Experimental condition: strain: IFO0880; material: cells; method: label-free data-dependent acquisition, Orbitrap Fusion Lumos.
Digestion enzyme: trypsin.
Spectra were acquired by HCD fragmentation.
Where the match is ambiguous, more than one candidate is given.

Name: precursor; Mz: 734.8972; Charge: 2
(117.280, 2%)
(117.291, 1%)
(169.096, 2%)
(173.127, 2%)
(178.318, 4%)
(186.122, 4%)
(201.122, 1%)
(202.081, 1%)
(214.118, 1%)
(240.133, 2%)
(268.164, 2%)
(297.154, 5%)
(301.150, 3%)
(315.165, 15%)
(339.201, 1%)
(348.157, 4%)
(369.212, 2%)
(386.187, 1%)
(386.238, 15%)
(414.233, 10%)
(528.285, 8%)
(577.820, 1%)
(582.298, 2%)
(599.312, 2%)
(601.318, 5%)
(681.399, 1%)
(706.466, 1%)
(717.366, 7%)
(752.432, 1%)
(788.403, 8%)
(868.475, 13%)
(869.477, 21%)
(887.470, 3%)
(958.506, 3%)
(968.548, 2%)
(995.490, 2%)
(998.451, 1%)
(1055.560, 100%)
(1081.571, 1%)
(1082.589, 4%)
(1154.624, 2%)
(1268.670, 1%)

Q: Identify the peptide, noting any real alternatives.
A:
1) LSNVPAVAPWATSR (99%)

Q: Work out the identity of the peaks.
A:
m/z 169.096: PA internal
m/z 173.127: a2
m/z 186.122: NV-CO internal
m/z 201.122: b2
m/z 202.081: SN internal
m/z 214.118: NV internal
m/z 268.164: VPA internal
m/z 297.154: b3-H2O
m/z 301.150: SNV internal
m/z 315.165: b3
m/z 339.201: PAVA internal
m/z 386.187: y7-NH3(2+)
m/z 386.238: a4
m/z 414.233: b4
m/z 528.285: y10(2+)
m/z 577.820: y11(2+)
m/z 681.399: b7
m/z 717.366: y6
m/z 752.432: b8
m/z 788.403: y7
m/z 887.470: y8
m/z 958.506: y9
m/z 1055.560: y10
m/z 1154.624: y11
m/z 1268.670: y12

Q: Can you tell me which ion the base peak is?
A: The ion at m/z 1055.560 is y10, corresponding to the last 10 residues (PAVAPWATSR), charge 1+.

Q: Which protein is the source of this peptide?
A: RHTO0S06e05336g1_1 (RHTO0S_06e05336g, A0A061B248, Rhodotorula toruloides), residues 217 to 230; number of other genes with the same peptide: 1.